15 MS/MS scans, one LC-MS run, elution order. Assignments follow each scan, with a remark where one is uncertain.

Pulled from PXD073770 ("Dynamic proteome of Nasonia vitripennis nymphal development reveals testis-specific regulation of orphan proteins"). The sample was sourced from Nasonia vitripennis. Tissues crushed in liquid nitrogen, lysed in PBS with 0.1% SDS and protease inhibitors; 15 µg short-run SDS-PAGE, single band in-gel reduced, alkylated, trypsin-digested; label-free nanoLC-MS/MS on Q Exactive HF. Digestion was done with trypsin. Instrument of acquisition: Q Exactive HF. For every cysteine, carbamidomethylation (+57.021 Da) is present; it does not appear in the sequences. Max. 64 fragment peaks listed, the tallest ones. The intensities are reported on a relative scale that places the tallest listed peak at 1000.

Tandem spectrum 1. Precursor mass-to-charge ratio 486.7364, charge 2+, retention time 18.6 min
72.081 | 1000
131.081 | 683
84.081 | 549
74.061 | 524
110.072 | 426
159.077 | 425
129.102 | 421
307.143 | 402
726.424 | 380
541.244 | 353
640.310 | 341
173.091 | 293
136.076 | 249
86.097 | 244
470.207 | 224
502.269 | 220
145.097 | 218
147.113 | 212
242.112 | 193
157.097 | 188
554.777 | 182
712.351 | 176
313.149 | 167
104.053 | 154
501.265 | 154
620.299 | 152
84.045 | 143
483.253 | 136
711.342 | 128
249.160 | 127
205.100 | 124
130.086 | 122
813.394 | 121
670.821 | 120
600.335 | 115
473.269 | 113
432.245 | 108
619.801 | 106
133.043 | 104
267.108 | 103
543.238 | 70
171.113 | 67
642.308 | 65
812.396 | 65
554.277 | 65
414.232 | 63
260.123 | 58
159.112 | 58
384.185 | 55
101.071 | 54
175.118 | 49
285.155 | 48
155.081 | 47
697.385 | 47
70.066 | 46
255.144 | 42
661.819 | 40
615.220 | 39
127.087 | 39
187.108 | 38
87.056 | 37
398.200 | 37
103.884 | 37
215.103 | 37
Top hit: SATAVAYCK selected as M+2
Assignment confidence: 0.90
Also possible: nothing close
Theoretical neutral mass: 969.4590 Da
Explained intensity: 68%
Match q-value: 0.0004
Protein: Small ribosomal subunit protein uS9 (100680414, A0A7M7GEU6)
Position in protein: 20-28
Fragment assignments:
147.113: y1
307.143: y2
470.207: y3
541.244: y4
640.310: y5
711.342: y6
812.396: y7
159.077: b2
260.123: b3
501.265: b6
129.102: y1-18
130.086: y1-17
242.112: b3-18
313.149: b4-18
483.253: b6-18
131.081: a2
473.269: a6
145.097: internal-AT-28
155.081: internal-AT-18
171.113: internal-AV
173.091: internal-AT
72.081: Imm-V
74.061: Imm-T
84.081: Imm-K-17
133.043: Imm-C(cam)
136.076: Imm-Y
502.269: b6 13C
712.351: y6 13C
813.394: y7 13C

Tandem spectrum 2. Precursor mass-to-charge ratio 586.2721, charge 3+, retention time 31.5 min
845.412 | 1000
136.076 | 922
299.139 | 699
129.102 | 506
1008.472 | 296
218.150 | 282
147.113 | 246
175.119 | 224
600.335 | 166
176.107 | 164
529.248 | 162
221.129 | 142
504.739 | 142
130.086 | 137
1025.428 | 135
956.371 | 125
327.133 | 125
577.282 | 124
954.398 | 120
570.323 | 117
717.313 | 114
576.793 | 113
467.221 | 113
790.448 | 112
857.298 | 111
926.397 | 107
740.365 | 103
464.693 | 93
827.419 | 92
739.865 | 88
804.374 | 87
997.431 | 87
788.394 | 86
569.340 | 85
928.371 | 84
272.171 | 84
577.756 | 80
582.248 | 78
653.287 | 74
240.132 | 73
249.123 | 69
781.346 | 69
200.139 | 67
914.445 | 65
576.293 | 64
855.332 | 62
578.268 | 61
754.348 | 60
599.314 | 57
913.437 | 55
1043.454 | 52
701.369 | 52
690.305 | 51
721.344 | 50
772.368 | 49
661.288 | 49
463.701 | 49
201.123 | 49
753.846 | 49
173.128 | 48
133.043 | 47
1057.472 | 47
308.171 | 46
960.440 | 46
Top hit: FTLAHQQM[Oxidation]QADYER selected as M+3
Assignment confidence: 0.90
Also possible: nothing close
Theoretical neutral mass: 1752.7890 Da
Explained intensity: 23%
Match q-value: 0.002
Fragment assignments:
175.119: y1
467.221: y3
582.248: y4
653.287: y5
781.346: y6
928.371: y7
464.693: y7^2
661.288: y10^2
249.123: b2
578.268: b10-17^2
717.313: b12-17^2
221.129: a2
136.076: Imm-Y

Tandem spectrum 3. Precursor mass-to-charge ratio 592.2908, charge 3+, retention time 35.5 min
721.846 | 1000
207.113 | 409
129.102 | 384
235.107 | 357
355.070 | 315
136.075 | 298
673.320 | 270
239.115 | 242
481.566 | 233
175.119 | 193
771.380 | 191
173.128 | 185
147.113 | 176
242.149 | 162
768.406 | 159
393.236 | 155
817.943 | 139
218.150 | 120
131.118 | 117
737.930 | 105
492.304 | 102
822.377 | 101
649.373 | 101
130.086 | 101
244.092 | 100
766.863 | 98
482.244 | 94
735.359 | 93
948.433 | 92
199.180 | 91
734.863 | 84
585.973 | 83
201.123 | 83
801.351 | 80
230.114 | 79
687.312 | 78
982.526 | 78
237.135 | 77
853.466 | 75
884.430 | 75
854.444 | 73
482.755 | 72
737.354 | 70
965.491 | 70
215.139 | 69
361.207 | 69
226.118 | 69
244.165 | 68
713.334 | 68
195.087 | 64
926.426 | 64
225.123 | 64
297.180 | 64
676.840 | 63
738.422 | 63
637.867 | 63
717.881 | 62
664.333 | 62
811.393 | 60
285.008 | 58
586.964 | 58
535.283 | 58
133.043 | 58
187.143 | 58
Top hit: IQNEVNKFNTYTM[Oxidation]R selected as M+1
Assignment confidence: 0.75
Also possible: none of these - 0.25
Fragment assignments:
175.119: y1
687.312: y5
801.351: y6
948.433: y7
766.863: y12^2
242.149: b2
737.354: y6-64
884.430: y7-64
734.863: y12-64^2
822.377: y13-17^2
225.123: b2-17
535.283: b9-18^2
136.075: Imm-Y
735.359: y12-64^2 13C

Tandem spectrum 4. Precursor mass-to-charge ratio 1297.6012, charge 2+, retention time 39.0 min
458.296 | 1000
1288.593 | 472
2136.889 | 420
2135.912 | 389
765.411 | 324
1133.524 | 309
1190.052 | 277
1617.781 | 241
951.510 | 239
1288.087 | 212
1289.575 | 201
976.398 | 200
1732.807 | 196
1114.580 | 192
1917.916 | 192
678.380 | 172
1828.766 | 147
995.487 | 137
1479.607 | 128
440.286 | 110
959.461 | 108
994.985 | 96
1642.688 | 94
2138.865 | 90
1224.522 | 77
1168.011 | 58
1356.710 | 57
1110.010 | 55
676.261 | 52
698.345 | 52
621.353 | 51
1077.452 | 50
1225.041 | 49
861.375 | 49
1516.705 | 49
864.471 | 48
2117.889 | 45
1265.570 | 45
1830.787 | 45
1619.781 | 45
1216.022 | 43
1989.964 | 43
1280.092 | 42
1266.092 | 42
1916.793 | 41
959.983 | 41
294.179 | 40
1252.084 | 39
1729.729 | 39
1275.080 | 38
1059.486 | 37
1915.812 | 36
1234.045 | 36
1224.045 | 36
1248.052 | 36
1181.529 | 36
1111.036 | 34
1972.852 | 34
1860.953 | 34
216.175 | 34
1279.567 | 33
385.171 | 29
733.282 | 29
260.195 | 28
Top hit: VDCTEAGKDTCNKYSVSGYPTLK selected as M+1
Assignment confidence: 0.99
Also possible: nothing close
Theoretical neutral mass: 2592.1836 Da
Explained intensity: 73%
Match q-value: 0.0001
Protein: Protein disulfide-isomerase (A0A7M7G183)
Position in protein: 82-104
Fragment assignments:
260.195: y2
458.296: y4
621.353: y5
678.380: y6
765.411: y7
864.471: y8
951.510: y9
1114.580: y10
1356.710: y12
1617.781: y14
1732.807: y15
1860.953: y16
1917.916: y17
959.461: y17^2
994.985: y18^2
1190.052: y21^2
676.261: b6
733.282: b7
861.375: b8
976.398: b9
1077.452: b10
1479.607: b13
1642.688: b14
1729.729: b15
1828.766: b16
1915.812: b17
1972.852: b18
2135.912: b19
1224.045: b22^2
440.286: y4-18
1181.529: y21-17^2
2117.889: b19-18
1288.087: prec-18^2
1288.593: prec-17^2
995.487: y18^2 13C

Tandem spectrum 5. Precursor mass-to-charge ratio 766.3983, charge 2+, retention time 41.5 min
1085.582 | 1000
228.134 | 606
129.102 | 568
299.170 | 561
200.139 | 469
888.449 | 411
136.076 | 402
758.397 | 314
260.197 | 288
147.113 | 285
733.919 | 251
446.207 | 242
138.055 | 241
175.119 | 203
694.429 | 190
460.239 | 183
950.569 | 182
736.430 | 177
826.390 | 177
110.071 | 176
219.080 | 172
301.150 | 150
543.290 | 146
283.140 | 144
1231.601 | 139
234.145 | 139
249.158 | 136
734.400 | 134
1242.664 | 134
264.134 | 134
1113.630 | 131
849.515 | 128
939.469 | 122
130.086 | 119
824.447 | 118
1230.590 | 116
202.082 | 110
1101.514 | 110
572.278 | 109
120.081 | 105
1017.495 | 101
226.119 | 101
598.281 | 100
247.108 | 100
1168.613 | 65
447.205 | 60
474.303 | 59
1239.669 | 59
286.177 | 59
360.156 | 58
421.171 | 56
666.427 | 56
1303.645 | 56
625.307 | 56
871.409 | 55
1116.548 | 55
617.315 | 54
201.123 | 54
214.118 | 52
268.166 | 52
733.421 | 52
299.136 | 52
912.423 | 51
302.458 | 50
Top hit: NLAM[Oxidation]PGEDAKLDLK selected as M+1
Assignment confidence: 0.65
Also possible: none of these - 0.35
Fragment assignments:
147.113: y1
260.197: y2
1085.582: y10
543.290: y10^2
1303.645: y12
228.134: b2
299.170: b3
446.207: b4
129.102: y1-18
130.086: y1-17
1168.613: y11-64
200.139: a2
598.281: internal-PGEDAK

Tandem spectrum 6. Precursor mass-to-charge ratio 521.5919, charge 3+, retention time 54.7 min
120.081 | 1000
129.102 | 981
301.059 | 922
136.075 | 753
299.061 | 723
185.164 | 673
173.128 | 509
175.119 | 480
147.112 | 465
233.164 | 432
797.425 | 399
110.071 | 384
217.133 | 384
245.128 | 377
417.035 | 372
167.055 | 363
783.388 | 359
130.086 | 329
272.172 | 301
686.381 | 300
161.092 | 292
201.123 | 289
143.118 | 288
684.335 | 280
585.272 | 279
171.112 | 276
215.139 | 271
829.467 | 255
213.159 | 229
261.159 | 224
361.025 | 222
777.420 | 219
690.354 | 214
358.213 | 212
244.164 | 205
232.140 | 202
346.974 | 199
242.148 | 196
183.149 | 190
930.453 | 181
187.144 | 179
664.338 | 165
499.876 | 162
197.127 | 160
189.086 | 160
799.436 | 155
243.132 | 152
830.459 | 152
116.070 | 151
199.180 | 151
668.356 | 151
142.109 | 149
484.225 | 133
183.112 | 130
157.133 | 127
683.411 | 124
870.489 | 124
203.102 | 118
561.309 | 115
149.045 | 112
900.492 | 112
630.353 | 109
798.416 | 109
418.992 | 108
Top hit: TSFLEHW[Dioxidation]NGVAAAK
Assignment confidence: 0.35
Also possible: none of these - 0.65
Fragment assignments:
147.112: y1
630.353: y7
189.086: b2
129.102: y1-18
130.086: y1-17
201.123: y2-17
161.092: a2
110.071: Imm-H
120.081: Imm-F

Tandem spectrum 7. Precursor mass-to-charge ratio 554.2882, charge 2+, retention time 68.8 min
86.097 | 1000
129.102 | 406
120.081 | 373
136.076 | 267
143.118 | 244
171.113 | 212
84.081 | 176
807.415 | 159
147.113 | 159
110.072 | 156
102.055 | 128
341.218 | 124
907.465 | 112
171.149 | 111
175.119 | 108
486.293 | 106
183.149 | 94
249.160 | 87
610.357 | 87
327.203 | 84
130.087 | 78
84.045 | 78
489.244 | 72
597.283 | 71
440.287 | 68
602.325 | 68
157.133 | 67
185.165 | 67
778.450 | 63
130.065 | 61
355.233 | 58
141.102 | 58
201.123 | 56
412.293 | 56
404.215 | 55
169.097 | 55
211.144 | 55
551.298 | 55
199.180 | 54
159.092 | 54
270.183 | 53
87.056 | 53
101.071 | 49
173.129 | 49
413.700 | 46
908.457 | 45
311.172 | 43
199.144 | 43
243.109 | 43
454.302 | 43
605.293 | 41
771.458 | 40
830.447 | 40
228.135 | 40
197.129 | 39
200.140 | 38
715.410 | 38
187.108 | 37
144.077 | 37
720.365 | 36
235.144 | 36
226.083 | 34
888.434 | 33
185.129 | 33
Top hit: GLEPLSMGFR selected as M+1
Assignment confidence: 0.35
Also possible: none of these - 0.65
Fragment assignments:
175.119: y1
597.283: y5
807.415: y7
404.215: y7^2
171.113: b2
143.118: a2
84.045: Imm-E-18
86.097: Imm-L/I
102.055: Imm-E
120.081: Imm-F

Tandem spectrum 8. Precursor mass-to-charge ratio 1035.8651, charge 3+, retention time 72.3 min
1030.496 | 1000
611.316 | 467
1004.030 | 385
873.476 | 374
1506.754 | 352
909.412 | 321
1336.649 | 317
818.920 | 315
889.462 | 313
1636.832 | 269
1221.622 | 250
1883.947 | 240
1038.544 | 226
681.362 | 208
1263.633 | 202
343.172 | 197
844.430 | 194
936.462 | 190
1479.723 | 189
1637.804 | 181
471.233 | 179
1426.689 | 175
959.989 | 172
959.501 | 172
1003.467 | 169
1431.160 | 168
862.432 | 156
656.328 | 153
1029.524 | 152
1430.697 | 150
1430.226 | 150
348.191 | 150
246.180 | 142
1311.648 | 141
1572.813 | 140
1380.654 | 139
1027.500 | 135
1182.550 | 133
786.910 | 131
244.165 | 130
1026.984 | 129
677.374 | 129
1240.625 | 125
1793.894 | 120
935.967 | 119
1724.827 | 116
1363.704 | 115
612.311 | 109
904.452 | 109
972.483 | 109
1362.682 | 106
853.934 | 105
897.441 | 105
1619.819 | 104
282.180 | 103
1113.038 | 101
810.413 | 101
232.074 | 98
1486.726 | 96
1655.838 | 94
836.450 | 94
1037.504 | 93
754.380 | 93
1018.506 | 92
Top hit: RADGAPIYGEPLASSLGIDGAEQYGRDVVK selected as M+1
Assignment confidence: 0.99
Also possible: nothing close
Theoretical neutral mass: 3103.5574 Da
Explained intensity: 50%
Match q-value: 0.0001
Protein: dihydropyrimidinase (A0A7M7H885)
Position in protein: 271-300
Fragment assignments:
246.180: y2
836.450: y7
1221.622: y11
611.316: y11^2
1336.649: y12
1506.754: y14
1619.819: y15
810.413: y15^2
853.934: y16^2
1793.894: y17
897.441: y17^2
343.172: b3
471.233: b5
681.362: b7
844.430: b8
1030.496: b10
1240.625: b12
1311.648: b13
656.328: b13^2
1655.838: b17
1883.947: b19
1380.654: b27^2
1430.226: b28^2
1479.723: b29^2
1430.697: y28-17^2
612.311: b12-17^2
1637.804: b17-18
1029.524: prec-18^3
282.180: internal-API

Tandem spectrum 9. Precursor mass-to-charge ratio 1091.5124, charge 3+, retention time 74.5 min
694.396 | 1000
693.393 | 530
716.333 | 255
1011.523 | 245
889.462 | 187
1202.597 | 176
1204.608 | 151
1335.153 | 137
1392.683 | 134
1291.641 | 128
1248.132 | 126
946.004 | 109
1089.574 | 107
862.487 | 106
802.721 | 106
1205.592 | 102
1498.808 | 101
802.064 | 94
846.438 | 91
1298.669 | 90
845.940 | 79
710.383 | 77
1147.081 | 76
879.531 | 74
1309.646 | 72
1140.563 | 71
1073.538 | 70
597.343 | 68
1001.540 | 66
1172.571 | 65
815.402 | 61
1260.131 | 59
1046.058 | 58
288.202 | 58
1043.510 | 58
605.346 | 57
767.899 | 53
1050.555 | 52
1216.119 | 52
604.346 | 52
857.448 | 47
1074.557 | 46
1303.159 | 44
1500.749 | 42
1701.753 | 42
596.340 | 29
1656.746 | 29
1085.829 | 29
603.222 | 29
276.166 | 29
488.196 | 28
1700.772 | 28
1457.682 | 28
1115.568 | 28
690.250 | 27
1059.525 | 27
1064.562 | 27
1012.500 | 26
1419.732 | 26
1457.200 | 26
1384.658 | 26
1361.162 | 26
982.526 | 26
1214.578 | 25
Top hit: VGDSEDSSSDDSSLLSGVDSTSITIRPM[Oxidation]EIR selected as M+1
Assignment confidence: 0.95
Also possible: nothing close
Theoretical neutral mass: 3270.5045 Da
Explained intensity: 30%
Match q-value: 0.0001
Fragment assignments:
288.202: y2
710.383: y12^2
767.899: y13^2
845.940: y15^2
889.462: y16^2
946.004: y17^2
1046.058: y19^2
1089.574: y20^2
1147.081: y21^2
1204.608: y22^2
1248.132: y23^2
1291.641: y24^2
1335.153: y25^2
1392.683: y26^2
1457.200: y27^2
488.196: b5
603.222: b6
690.250: b7
1216.119: y23-64^2
1303.159: y25-64^2
846.438: y15^2 13C

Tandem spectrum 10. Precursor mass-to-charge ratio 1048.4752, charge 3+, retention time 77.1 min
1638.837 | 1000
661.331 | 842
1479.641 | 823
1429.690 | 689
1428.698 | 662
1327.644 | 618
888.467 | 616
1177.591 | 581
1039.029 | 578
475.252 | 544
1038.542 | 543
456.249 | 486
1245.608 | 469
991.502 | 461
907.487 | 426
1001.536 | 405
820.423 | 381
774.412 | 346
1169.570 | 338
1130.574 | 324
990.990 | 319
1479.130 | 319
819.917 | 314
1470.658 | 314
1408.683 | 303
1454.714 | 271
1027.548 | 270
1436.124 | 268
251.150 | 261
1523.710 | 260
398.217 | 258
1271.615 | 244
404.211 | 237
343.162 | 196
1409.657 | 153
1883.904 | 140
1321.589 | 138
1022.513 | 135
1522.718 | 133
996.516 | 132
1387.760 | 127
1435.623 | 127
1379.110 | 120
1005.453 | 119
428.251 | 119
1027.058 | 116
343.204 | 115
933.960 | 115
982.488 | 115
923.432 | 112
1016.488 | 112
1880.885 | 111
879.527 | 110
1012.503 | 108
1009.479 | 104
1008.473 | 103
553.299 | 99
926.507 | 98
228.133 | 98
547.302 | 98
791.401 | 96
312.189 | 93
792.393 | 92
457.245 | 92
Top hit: ALSNDDDETYHGSLTNYDELNIWAQEK selected as M+2
Assignment confidence: 0.98
Also possible: nothing close
Theoretical neutral mass: 3140.3847 Da
Explained intensity: 34%
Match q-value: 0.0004
Fragment assignments:
404.211: y3
475.252: y4
661.331: y5
774.412: y6
888.467: y7
1001.536: y8
1130.574: y9
1245.608: y10
1408.683: y11
1522.718: y12
1880.885: y16
1009.479: y17^2
1435.623: y24^2
1479.130: y25^2
457.245: y4-18
1436.124: y24^2 13C
1479.641: y25^2 13C
1523.710: y12 13C

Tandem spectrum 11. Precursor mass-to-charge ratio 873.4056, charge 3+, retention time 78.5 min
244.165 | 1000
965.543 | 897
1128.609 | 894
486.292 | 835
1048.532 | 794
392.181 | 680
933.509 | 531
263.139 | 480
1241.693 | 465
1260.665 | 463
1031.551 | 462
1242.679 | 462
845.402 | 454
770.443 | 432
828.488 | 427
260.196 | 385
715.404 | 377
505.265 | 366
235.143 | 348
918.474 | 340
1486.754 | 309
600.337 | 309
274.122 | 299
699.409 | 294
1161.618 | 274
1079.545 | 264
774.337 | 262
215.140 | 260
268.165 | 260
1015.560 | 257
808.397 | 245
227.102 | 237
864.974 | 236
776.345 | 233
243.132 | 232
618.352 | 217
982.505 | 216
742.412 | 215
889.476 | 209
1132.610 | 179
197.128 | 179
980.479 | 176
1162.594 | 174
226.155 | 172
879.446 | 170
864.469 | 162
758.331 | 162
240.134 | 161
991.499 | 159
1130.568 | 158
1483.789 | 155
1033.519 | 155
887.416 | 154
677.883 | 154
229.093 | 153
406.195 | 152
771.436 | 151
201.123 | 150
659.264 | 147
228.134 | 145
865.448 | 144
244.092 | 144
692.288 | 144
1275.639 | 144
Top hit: VSVCGCISSYN[Deamidated]NNLDYAVNEIPK selected as M+1
Assignment confidence: 0.30
Also possible: VSVCGCISSYNN[Deamidated]NLDYAVNEIPK selected as M+1 - 0.25; VSVCGCISSYNNNLDYAVNEIPK selected as M+2 - 0.20; VSVCGCISSYNNN[Deamidated]LDYAVNEIPK selected as M+1 - 0.20
A deamidated peptide is hard to tell from a heavier isotope of the unmodified one.
Protein: Prostaglandin reductase 1 (A0A7M7PUE7)
Position in protein: 244-266
Fragment assignments (best match):
244.165: y2
486.292: y4
600.337: y5
699.409: y6
770.443: y7
933.509: y8
1048.532: y9
1161.618: y10
776.345: b7
226.155: y2-18
268.165: b3-18
758.331: b7-18
392.181: internal-LDY

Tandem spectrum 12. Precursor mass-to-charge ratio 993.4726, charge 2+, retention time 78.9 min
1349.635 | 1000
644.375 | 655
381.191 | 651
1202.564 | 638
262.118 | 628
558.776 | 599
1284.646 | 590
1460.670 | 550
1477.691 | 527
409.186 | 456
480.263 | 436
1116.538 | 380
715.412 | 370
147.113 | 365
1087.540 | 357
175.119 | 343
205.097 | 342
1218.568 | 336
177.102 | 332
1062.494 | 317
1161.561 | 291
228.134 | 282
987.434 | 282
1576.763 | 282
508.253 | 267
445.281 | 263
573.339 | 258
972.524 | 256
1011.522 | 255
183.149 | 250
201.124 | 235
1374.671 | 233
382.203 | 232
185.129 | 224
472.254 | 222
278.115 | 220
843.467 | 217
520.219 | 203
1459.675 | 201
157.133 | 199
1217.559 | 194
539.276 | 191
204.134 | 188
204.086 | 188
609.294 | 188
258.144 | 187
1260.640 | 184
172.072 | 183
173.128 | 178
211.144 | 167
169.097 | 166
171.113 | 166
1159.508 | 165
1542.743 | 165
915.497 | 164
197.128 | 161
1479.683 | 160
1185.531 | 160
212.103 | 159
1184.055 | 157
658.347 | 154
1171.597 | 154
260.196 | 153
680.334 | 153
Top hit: GFGFVQFDDEQAAQNAIK selected as M+1
Assignment confidence: 0.99
Also possible: nothing close
Theoretical neutral mass: 1983.9327 Da
Explained intensity: 52%
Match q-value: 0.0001
Fragment assignments:
147.113: y1
260.196: y2
445.281: y4
573.339: y5
644.375: y6
715.412: y7
843.467: y8
1087.540: y10
1202.564: y11
1349.635: y12
1477.691: y13
1576.763: y14
205.097: b2
262.118: b3
409.186: b4
508.253: b5
1185.531: y11-17
1459.675: y13-18
1460.670: y13-17
177.102: a2
381.191: a4
480.263: a5
157.133: internal-AI-28
185.129: internal-AI
228.134: internal-VQ

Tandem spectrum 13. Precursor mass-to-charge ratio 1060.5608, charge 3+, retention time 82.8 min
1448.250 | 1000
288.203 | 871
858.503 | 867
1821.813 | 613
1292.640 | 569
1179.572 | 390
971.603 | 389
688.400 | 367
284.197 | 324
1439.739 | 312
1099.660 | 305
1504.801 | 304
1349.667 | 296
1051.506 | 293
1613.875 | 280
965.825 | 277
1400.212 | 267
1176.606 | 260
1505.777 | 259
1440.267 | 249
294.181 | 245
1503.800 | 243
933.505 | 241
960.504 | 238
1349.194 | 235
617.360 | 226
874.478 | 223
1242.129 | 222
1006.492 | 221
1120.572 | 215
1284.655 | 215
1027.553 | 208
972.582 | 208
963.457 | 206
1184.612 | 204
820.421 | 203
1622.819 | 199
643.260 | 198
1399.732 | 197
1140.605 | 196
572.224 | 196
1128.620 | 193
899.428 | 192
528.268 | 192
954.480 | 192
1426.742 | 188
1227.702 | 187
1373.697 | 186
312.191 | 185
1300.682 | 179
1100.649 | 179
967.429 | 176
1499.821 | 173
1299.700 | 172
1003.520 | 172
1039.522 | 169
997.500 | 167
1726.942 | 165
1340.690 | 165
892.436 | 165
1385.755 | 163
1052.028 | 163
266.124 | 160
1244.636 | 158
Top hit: AVLPTITDQSSAMHLNNSAQQLGLALTDLR selected as M+1
Assignment confidence: 0.99
Also possible: nothing close
Theoretical neutral mass: 3177.6452 Da
Explained intensity: 52%
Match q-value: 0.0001
Protein: Talin-1 (A0A7M7H5R8)
Position in protein: 1029-1058
Fragment assignments:
288.203: y2
617.360: y5
688.400: y6
858.503: y8
971.603: y9
1099.660: y10
1227.702: y11
1385.755: y13
1499.821: y14
1613.875: y15
1726.942: y16
1120.572: y21^2
1242.129: y23^2
1292.640: y24^2
1349.194: y25^2
1399.732: y26^2
1448.250: y27^2
965.825: y27^3
1504.801: y28^2
1003.520: y28^3
284.197: b3
1184.612: b12
1340.690: y25-17^2
1439.739: y27-17^2
294.181: internal-LPT-18
312.191: internal-LPT
528.268: internal-PTITD

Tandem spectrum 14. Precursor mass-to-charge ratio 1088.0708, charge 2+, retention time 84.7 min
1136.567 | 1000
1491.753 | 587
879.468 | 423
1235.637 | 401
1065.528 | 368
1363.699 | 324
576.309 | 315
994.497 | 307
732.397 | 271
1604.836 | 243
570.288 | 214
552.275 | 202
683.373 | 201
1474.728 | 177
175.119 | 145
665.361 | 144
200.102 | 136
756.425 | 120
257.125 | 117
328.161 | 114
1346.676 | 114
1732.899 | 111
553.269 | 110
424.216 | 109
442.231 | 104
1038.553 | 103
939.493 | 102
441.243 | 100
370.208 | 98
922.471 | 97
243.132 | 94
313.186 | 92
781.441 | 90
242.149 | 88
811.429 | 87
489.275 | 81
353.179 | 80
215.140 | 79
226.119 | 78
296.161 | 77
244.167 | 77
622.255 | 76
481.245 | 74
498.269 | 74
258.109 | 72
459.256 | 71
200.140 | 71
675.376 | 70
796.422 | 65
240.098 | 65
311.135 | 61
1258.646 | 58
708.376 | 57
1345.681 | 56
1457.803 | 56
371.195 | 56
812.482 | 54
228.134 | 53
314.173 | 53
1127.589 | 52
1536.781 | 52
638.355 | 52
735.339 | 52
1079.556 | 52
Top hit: ELAQQIQQVAADFGVSSQVR selected as M+1
Assignment confidence: 0.99
Also possible: nothing close
Theoretical neutral mass: 2173.1127 Da
Explained intensity: 85%
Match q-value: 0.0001
Protein: RNA helicase (A0A7M7QA35)
Position in protein: 209-228
Fragment assignments:
175.119: y1
489.275: y4
576.309: y5
675.376: y6
732.397: y7
879.468: y8
994.497: y9
1065.528: y10
1136.567: y11
1235.637: y12
1363.699: y13
1491.753: y14
1604.836: y15
1732.899: y16
243.132: b2
314.173: b3
442.231: b4
570.288: b5
683.373: b6
811.429: b7
939.493: b8
1038.553: b9
1345.681: y13-18
1346.676: y13-17
1474.728: y14-17
296.161: b3-18
424.216: b4-18
552.275: b5-18
553.269: b5-17
665.361: b6-18
922.471: b8-17
215.140: a2
200.102: internal-AQ
200.140: internal-QV-28
228.134: internal-QV
242.149: internal-QI
257.125: internal-QQ
258.109: internal-AAD
313.186: internal-LAQ
328.161: internal-AQQ
370.208: internal-QQI
441.243: internal-LAQQ
498.269: internal-QQIQ

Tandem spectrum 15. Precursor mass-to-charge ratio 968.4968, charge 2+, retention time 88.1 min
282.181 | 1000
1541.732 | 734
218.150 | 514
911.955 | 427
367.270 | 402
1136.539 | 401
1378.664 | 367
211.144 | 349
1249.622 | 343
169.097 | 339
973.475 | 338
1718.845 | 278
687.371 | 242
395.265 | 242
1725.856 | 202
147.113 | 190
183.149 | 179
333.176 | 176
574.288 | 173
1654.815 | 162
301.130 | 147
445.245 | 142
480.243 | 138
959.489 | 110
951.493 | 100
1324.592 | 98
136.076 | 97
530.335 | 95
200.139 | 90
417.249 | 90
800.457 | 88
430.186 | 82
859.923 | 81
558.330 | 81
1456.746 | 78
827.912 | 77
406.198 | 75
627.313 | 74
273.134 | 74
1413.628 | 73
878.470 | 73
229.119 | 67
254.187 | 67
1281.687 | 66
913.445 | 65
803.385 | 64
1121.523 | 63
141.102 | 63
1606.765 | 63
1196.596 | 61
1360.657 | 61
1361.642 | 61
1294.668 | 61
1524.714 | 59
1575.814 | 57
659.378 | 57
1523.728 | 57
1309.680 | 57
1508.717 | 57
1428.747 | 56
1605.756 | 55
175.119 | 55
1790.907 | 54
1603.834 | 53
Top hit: none found